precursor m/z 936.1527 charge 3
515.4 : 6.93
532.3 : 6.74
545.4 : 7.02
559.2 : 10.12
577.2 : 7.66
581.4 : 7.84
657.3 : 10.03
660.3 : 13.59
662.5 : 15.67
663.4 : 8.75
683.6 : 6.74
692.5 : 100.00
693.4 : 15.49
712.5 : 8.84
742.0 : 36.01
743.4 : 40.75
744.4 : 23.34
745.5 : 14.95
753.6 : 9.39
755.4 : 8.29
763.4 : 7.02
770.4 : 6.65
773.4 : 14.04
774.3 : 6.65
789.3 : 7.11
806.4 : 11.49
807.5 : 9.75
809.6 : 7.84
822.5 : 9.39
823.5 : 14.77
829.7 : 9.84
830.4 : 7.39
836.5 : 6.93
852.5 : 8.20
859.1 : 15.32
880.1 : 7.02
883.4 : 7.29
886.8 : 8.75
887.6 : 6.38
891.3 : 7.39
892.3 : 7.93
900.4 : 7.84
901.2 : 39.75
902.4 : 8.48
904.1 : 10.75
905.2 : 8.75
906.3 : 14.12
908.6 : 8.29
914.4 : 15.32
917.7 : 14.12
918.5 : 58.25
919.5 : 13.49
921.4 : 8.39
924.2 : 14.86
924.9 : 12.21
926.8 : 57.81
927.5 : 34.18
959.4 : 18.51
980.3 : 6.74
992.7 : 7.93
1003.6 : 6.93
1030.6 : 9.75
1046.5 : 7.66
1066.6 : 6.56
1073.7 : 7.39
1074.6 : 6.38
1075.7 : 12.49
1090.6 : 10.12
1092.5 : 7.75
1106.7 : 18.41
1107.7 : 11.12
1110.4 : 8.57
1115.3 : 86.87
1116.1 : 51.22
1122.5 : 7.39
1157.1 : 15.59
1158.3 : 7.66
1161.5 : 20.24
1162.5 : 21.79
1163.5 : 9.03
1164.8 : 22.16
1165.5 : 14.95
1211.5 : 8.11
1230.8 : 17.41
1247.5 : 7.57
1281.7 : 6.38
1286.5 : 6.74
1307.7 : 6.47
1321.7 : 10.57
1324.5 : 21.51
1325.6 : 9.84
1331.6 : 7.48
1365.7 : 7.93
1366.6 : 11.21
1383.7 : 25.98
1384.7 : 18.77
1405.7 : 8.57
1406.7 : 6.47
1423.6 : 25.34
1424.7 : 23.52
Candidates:
1. LSGSVNVYGNVAYVPQQAWIQNATVK (confidence 0.99)
PTMs: none | Mass error: -3.1 ppm | Matched intensity: 31% | Bond coverage: 13 of 25 | Observed mass: 2805.436 Da | Residues whose order the peaks leave open: L1-V7, Y8-N10, N22-A23, T24-K26
Labelled peaks: 532.3: y(5), 657.3: b(7), 660.3: y(6), 692.5: y(12)^2, 712.5: b(14)^2, 742.0: y(13)^2, 773.4: y(7), 774.3: y(7) 13C, 823.5: y(14)^2, 859.1: y(15)^2, 908.6: y(16)^2, 959.4: y(8), 1030.6: y(9), 1075.7: y(19)^2, 1090.6: b(11), 1161.5: b(12), 1230.8: b(23)^2, 1286.5: y(11), 1321.7: b(25)-H2O^2, 1324.5: b(13), 1325.6: b(13) 13C, 1365.7: y(12)-H2O, 1383.7: y(12), 1384.7: y(12) 13C, 1423.6: b(14), 1424.7: b(14) 13C

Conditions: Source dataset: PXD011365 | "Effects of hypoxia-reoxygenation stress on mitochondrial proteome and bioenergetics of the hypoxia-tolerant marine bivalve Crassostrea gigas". The sample was prepared from Magallana gigas. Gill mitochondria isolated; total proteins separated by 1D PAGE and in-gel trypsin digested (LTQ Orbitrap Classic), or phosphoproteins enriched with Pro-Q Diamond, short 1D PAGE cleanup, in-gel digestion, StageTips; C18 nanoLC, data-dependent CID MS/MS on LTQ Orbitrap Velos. Sample conditions: material: gill mitochondria; extract: phosphoprotein-enriched mitochondrial proteins. Protease used: trypsin. The fragment scans are low resolution (about ±0.5 m/z).